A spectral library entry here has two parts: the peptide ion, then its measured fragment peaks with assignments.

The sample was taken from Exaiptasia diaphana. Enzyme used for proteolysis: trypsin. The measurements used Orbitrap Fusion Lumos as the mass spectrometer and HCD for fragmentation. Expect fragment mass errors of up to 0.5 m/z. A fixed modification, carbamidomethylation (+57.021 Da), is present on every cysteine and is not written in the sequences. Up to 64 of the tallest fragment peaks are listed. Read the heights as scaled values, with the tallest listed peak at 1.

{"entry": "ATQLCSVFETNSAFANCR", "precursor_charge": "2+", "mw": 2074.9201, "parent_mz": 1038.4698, "MZ": [120.1,126.0,129.0,136.1,138.0,155.1,175.1,186.0,204.1,214.1,230.1,242.1,244.2,258.0,283.1,284.1,301.1,302.1,329.1,335.1,343.1,347.1,369.1,385.1,386.1,402.1,414.2,415.2,432.1,449.1,450.2,503.2,520.2,521.2,553.2,574.2,582.2,667.3,668.2,738.3,739.2,743.2,752.2,753.2,825.3,826.2,939.3,940.3,941.3,1041.3,1042.3,1107.4,1152.4,1169.4,1170.4,1171.4,1316.4,1317.4,1318.4,1319.4,1416.4,1503.5,1504.5,1663.5], "height": [0.11,0.13,0.24,0.12,0.17,0.25,0.17,0.11,0.27,0.11,0.32,0.14,0.35,0.11,0.58,0.16,0.57,0.15,0.14,0.19,0.18,0.15,0.11,0.11,0.14,0.14,0.39,0.14,0.14,0.24,0.12,0.11,0.38,0.16,0.12,0.12,0.13,0.32,0.22,0.24,0.17,0.12,0.27,0.13,0.23,0.21,0.36,0.33,0.15,0.68,0.27,0.12,0.11,0.43,0.65,0.31,0.49,1.00,0.50,0.12,0.19,0.26,0.12,0.11], "ann": ["F immonium","","","","","b2-H2O","y1","","","","","","","","b3-H2O","","b3","","","y2","","","","","a4","","b4","b4 M+1","y3-NH3","y3","","y4-NH3","y4","y4 M+1","","b5","","y5","","y6","","b7-NH3","","","y7","","y8","","","","","","y10-NH3","y10","","","y11","","","","","","",""]}
Chance of being right: 99%